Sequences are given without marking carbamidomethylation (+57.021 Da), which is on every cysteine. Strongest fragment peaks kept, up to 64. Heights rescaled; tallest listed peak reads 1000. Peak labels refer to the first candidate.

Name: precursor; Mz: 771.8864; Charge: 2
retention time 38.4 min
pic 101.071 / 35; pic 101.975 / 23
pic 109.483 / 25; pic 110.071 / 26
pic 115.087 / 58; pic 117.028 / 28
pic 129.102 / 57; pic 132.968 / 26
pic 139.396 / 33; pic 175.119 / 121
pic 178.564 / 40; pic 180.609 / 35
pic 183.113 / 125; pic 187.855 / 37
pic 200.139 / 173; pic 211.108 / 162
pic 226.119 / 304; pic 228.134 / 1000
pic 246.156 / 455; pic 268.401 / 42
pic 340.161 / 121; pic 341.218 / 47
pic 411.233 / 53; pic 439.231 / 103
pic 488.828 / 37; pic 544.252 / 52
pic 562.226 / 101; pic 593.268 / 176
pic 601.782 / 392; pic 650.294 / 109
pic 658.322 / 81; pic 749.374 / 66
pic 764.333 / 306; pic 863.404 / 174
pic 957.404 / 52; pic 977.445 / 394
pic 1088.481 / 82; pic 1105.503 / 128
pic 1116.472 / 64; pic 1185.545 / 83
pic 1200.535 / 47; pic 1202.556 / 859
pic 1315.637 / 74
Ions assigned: {"y1": 175.119, "y2": 246.156, "y5": 650.294, "y6": 764.333, "y7": 863.404, "y8": 977.445, "y9": 1105.503, "y10": 1202.556, "y10++": 601.782, "y11": 1315.637, "y11++": 658.322, "b2": 228.134, "b3": 341.218, "y4-NH3": 562.226, "y9-NH3": 1088.481, "y9-H2O++": 544.252, "y10-NH3++": 593.268, "b2-NH3": 211.108, "a2": 200.139, "internal PQ": 226.119, "internal PQN": 340.161, "internal PQNV": 439.231, "Imm-Q": 101.071}
Likeliest peptide: LNLPQNVNAW[Dioxidation]DAR, probable
Matched intensity: 85%
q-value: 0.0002
Residues the ladder does not order: L1-N2, A9-D11

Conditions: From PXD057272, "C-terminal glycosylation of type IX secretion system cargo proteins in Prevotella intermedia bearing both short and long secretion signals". Organism of origin: Prevotella intermedia ATCC 25611 = DSM 20706. Experimental condition: strain: ATCC 25611; medium: brain-heart infusion and tryptic soy broth with hemin, vitamin K and cysteine; time: 24 h growth. The peptides come from proteins digested with trypsin. Run on Orbitrap Fusion Lumos.